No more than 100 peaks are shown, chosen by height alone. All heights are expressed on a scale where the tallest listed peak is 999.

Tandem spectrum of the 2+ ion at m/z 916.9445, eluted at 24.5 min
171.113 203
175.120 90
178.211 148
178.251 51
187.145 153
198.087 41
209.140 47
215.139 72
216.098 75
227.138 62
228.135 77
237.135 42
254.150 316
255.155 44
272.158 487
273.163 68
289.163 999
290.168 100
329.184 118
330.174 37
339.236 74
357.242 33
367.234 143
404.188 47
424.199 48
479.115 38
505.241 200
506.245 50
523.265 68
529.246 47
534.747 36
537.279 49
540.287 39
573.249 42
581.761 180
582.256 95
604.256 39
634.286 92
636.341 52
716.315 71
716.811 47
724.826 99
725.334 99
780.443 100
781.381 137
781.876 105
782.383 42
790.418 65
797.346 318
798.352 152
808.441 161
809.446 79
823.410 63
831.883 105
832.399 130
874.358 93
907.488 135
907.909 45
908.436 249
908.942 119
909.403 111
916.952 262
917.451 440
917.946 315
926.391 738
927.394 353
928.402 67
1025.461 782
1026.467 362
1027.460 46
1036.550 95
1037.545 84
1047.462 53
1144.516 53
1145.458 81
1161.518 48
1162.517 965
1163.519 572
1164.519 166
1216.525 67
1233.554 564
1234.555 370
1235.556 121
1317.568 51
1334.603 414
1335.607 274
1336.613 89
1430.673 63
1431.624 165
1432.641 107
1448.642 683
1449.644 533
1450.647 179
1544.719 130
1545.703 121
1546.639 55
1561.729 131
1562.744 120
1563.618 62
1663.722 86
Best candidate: GITINTAHVEYETDNR
How sure: 0.99
Not ruled out: none close
Modified residues: none
Elemental formula: C77H121N23O29
Mass error: +2.4 ppm
Precursor neutral mass: 1831.874 Da
Order not fixed by the main ion series: G1-I2
Assignments: 171.113: b2; 175.120: y1; 187.145: internal IT-CO; 198.087: internal NT-H2O; 209.140: internal HV-CO; 215.139: internal IT; 216.098: internal NT; 228.135: internal IN; 237.135: internal HV; 254.150: b3-H2O; 255.155: b3-H2O isotope; 272.158: b3; 273.163: b3 isotope; 289.163: y2; 290.168: y2 isotope; 329.184: internal TIN; 367.234: b4-H2O; 404.188: y3; 424.199: internal NTAH; 505.241: y4; 506.245: y4 isotope; 529.246: internal HVEY; 573.249: y9-NH3 2+; 581.761: y9 2+; 634.286: y5; 716.315: y12-NH3 2+; 716.811: y12-NH3 2+ isotope; 724.826: y12 2+; 780.443: a8; 781.381: y13 2+; 790.418: b8-H2O; 797.346: y6; 798.352: y6 isotope; 808.441: b8; 809.446: b8 isotope; 831.883: y14 2+; 907.488: b9; 908.436: precursor-NH3 2+; 908.942: precursor-NH3 2+ isotope; 916.952: precursor 2+; 917.451: precursor 2+ isotope; 917.946: precursor 2+ 2nd isotope; 926.391: y7; 927.394: y7 isotope; 928.402: y7 2nd isotope; 1025.461: y8; 1026.467: y8 isotope; 1036.550: b10; 1037.545: b10 isotope; 1144.516: y9-H2O; 1162.517: y9; 1163.519: y9 isotope; 1164.519: y9 2nd isotope; 1216.525: y10-NH3; 1233.554: y10; 1234.555: y10 isotope; 1235.556: y10 2nd isotope; 1317.568: y11-NH3; 1334.603: y11; 1335.607: y11 isotope; 1336.613: y11 2nd isotope; 1431.624: y12-NH3; 1448.642: y12; 1449.644: y12 isotope; 1450.647: y12 2nd isotope; 1544.719: b14; 1561.729: y13; 1562.744: y13 isotope

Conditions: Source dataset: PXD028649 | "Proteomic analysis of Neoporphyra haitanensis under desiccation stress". This one is from Pyropia haitanensis. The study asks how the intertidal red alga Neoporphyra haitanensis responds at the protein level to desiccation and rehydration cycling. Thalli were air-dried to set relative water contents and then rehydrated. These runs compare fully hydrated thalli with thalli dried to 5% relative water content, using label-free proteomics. Recorded for this sample: material: thalli; treatment: desiccation to 5% relative water content. The peptides result from digestion with trypsin. The instrument was Orbitrap Fusion Lumos, and the fragmentation method was HCD.